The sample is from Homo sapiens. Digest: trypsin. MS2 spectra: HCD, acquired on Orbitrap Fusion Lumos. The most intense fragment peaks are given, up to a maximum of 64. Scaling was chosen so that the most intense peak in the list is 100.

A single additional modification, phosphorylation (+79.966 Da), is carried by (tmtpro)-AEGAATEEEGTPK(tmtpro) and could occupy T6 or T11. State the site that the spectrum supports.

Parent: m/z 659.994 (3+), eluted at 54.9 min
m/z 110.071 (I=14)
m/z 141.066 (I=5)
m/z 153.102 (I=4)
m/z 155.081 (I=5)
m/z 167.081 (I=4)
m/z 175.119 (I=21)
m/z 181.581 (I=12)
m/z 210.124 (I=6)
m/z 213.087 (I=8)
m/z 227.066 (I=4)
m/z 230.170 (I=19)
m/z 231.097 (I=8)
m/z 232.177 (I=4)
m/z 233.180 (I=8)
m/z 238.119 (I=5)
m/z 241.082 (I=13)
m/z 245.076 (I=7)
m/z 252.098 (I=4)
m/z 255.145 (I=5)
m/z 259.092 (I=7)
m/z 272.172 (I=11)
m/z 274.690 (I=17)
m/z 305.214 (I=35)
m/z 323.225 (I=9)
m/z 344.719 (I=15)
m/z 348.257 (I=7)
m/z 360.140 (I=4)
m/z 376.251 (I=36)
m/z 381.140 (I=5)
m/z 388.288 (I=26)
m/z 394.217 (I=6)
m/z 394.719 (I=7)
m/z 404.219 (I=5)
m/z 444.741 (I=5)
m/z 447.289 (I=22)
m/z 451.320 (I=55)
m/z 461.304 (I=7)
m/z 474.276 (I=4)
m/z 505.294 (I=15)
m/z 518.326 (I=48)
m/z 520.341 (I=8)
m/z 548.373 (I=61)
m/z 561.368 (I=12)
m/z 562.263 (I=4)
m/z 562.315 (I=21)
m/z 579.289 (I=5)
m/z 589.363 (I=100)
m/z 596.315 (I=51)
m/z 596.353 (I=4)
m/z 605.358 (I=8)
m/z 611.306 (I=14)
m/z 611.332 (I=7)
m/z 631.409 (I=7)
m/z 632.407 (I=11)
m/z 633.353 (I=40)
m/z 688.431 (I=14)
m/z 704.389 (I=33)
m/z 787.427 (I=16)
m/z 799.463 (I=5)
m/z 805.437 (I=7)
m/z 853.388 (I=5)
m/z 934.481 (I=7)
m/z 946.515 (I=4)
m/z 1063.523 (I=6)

Placement on T11 fits b6 at 805.437, b7 at 934.481 and b8 at 1063.523; placement on T6 does not. The modification resides on T11; written in full, (tmtpro)-AEGAATEEEGT(ph)PK(tmtpro).

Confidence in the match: confident
Marked peaks: y1 (451.320), y2 (548.373), y2²⁺ (274.690), b1 (376.251), b2 (505.294), b3 (562.315), b4 (633.353), b5 (704.389), b6 (805.437), b7 (934.481), b8 (1063.523), y3-H3PO4 (631.409), y4-H3PO4 (688.431), y4-H3PO4²⁺ (344.719), y6-H3PO4 (946.515), b6-H2O (787.427), a1 (348.257), a4 (605.358), int. TEE (360.140), cleaved tag (305.214)